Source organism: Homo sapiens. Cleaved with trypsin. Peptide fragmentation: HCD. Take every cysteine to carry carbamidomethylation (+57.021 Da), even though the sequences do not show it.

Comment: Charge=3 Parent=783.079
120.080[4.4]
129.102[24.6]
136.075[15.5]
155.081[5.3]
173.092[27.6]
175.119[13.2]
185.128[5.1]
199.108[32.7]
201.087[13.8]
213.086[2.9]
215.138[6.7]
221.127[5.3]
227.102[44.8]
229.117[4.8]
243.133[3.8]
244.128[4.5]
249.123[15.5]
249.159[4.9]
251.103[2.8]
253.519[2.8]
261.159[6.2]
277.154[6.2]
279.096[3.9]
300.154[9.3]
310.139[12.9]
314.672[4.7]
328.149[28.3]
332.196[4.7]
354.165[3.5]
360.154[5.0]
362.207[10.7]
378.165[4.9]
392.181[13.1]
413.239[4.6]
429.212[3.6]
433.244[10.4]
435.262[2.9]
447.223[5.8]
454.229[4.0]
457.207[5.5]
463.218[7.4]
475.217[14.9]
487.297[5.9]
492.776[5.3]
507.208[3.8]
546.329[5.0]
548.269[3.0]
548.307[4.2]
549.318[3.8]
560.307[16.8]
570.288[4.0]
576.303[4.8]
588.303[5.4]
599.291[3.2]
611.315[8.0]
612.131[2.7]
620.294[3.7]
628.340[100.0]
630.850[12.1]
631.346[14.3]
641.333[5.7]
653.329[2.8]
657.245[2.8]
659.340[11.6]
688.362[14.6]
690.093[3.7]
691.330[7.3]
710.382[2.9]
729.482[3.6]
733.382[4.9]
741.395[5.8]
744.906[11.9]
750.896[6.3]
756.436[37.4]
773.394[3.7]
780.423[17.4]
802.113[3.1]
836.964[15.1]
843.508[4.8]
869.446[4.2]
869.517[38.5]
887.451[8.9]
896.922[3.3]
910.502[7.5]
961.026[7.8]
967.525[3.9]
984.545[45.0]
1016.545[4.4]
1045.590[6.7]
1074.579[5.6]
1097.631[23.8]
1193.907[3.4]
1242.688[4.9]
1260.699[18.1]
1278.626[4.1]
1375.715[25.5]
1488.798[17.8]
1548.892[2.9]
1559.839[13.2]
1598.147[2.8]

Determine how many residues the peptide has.
Residue count: 20.

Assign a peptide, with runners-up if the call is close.
AEPETFLALDYLDIKPINER
Estimated confidence: firm, 99%
Also possible: nothing close

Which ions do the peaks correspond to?
175.119: y1
628.340: y5
314.672: y5++
756.436: y6
869.517: y7
435.262: y7++
984.545: y8
492.776: y8++
1097.631: y9
549.318: y9++
1260.699: y10
630.850: y10++
1375.715: y11
688.362: y11++
1488.798: y12
744.906: y12++
1559.839: y13
780.423: y13++
836.964: y14++
910.502: y15++
961.026: y16++
201.087: b2
611.315: y5-NH3
967.525: y8-NH3
1242.688: y10-H2O
1016.545: y17-H2O++
173.092: a2
185.128: int LA
199.108: int EP-CO
221.127: int TF-CO
227.102: int EP
229.117: int LD
249.123: int TF
249.159: int YL-CO
251.103: int DY-CO
261.159: int FL
277.154: int YL
279.096: int DY
300.154: int ALD
310.139: int PET-H2O
328.149: int PET
332.196: int FLA
360.154: int ETF-H2O
362.207: int TFL
378.165: int ETF
392.181: int LDY
413.239: int LALD
433.244: int TFLA
454.229: int PINE
463.218: int ALDY
475.217: int PETF
507.208: int DYLD
588.303: int PETFL
659.340: int PETFLA
120.080: imm F
136.075: imm Y
631.346: y10++ iso1

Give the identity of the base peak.
m/z 628.340 = y5; the last 5 residues (PINER), charge 1+.